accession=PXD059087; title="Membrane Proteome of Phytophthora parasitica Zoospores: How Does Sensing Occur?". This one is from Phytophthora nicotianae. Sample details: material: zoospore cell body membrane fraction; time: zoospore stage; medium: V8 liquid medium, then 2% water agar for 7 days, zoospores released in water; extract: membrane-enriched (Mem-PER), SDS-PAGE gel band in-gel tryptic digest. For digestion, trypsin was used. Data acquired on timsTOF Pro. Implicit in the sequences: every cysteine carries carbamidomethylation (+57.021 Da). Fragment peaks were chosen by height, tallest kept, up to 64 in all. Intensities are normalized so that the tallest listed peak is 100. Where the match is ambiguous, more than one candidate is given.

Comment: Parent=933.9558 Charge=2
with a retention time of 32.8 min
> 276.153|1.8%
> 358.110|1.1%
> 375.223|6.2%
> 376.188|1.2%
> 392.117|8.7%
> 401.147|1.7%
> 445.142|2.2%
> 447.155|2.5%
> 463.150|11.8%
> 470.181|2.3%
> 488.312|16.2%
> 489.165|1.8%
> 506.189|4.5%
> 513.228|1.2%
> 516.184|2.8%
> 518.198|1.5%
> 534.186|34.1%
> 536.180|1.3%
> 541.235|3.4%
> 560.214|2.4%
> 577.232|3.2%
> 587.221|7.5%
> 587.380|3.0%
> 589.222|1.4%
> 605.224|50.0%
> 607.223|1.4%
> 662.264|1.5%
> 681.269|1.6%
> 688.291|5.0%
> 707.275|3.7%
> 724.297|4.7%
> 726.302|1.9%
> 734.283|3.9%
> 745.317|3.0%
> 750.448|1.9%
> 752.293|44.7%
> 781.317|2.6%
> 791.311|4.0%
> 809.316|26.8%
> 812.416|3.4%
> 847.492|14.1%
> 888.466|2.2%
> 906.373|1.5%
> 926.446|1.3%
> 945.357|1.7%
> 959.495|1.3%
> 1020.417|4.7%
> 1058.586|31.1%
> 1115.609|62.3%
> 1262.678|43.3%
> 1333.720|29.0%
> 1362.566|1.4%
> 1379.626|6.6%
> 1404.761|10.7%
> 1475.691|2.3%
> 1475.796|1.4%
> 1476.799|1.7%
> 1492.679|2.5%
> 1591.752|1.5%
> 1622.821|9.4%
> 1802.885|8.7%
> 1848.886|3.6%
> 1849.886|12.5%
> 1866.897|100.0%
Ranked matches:
* DEM[Oxidation]AAAFGPNPYVIVEK, 99%
Mods: oxidation on M3; Molecular formula: C84H127N19O27S; Calculated monoisotopic mass: 1865.8870 Da; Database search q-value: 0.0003; Precursor neutral mass: 1865.897 Da; Order not fixed by the main ion series: D1-E2, E16-K17
Matched peaks:
> 276.153|1.8% <y2>
> 358.110|1.1% <n/a>
> 375.223|6.2% <y3>
> 376.188|1.2% <n/a>
> 392.117|8.7% <b3>
> 401.147|1.7% <n/a>
> 445.142|2.2% <b4-H2O>
> 447.155|2.5% <n/a>
> 463.150|11.8% <b4>
> 470.181|2.3% <n/a>
> 488.312|16.2% <y4>
> 489.165|1.8% <n/a>
> 506.189|4.5% <a5>
> 513.228|1.2% <n/a>
> 516.184|2.8% <b5-H2O>
> 518.198|1.5% <n/a>
> 534.186|34.1% <b5>
> 536.180|1.3% <n/a>
> 541.235|3.4% <n/a>
> 560.214|2.4% <n/a>
> 577.232|3.2% <a6>
> 587.221|7.5% <b6-H2O>
> 587.380|3.0% <y5>
> 589.222|1.4% <n/a>
> 605.224|50.0% <b6>
> 607.223|1.4% <n/a>
> 662.264|1.5% <n/a>
> 681.269|1.6% <n/a>
> 688.291|5.0% <b7-CH4SO>
> 707.275|3.7% <n/a>
> 724.297|4.7% <a7>
> 726.302|1.9% <n/a>
> 734.283|3.9% <b7-H2O>
> 745.317|3.0% <b8-CH4SO>
> 750.448|1.9% <y6>
> 752.293|44.7% <b7>
> 781.317|2.6% <a8>
> 791.311|4.0% <b8-H2O>
> 809.316|26.8% <b8>
> 812.416|3.4% <n/a>
> 847.492|14.1% <y7>
> 888.466|2.2% <n/a>
> 906.373|1.5% <b9>
> 926.446|1.3% <n/a>
> 945.357|1.7% <n/a>
> 959.495|1.3% <n/a>
> 1020.417|4.7% <b10>
> 1058.586|31.1% <y9>
> 1115.609|62.3% <y10>
> 1262.678|43.3% <y11>
> 1333.720|29.0% <y12>
> 1362.566|1.4% <b13-NH3>
> 1379.626|6.6% <n/a>
> 1404.761|10.7% <y13>
> 1475.691|2.3% <n/a>
> 1475.796|1.4% <y14>
> 1476.799|1.7% <y14 isotope>
> 1492.679|2.5% <b14>
> 1591.752|1.5% <b15>
> 1622.821|9.4% <y15>
> 1802.885|8.7% <n/a>
> 1848.886|3.6% <n/a>
> 1849.886|12.5% <n/a>
> 1866.897|100.0% <precursor>